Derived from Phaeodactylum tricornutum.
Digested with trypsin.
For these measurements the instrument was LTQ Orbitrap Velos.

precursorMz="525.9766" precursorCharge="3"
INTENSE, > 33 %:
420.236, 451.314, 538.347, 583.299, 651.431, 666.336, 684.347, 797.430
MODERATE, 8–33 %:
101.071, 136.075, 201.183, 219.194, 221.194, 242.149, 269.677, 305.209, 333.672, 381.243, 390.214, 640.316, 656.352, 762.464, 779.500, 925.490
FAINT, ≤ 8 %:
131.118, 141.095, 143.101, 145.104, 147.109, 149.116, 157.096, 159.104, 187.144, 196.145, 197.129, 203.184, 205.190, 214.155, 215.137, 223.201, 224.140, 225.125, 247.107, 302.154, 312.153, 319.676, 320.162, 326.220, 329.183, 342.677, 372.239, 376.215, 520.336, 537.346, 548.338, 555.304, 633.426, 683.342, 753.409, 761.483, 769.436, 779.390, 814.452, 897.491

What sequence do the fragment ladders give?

The precursor sits at m/z 525.9766 with charge 3+, so the neutral mass is 1574.908 Da.

y ions: C-terminus first, starting mass water plus a proton (19.018):
y1 451.314: +432.296 = K(+304.21)
y2 538.347: +87.033 = S
y3 651.431: +113.084 = L/I
Delta mass, final y ion to intact peptide (MH+): 924.48 = a stretch of undetermined residues

Start at 1.007 (a proton) and follow the b series from the N-terminus:
b1 420.236: +419.229 = D with the terminal +304.21
b2 583.299: +163.063 = Y
b3 684.347: +101.048 = T
b4 797.430: +113.083 = L/I
b5 925.490: +128.060 = Q
From the end of the b ladder to the whole peptide (MH+, less water): 632.41 = a stretch of undetermined residues

The assignment is [+304.2054]-DYTIQLSK[+304.2054], and calculation gives its mass as 1574.913 Da. Telling L from I takes more than these masses.

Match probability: 0.99
Annotated peaks:
m/z 451.314: y1+
m/z 538.347: y2+
m/z 269.677: y2++
m/z 651.431: y3+
m/z 326.220: y3++
m/z 420.236: b1+
m/z 583.299: b2+
m/z 684.347: b3+
m/z 797.430: b4+
m/z 925.490: b5+
m/z 520.336: y2-H2O+
m/z 633.426: y3-H2O+
m/z 761.483: y4-H2O+
m/z 762.464: y4-NH3+
m/z 381.243: y4-H2O++
m/z 666.336: b3-H2O+
m/z 555.304: a2+
m/z 656.352: a3+
m/z 769.436: a4+
m/z 897.491: a5+
m/z 187.144: TI-CO internal
m/z 197.129: TI-H2O internal
m/z 214.155: IQ-CO internal
m/z 215.137: TI internal
m/z 242.149: IQ internal
m/z 101.071: Q immonium
m/z 136.075: Y immonium
m/z 305.209: intact tag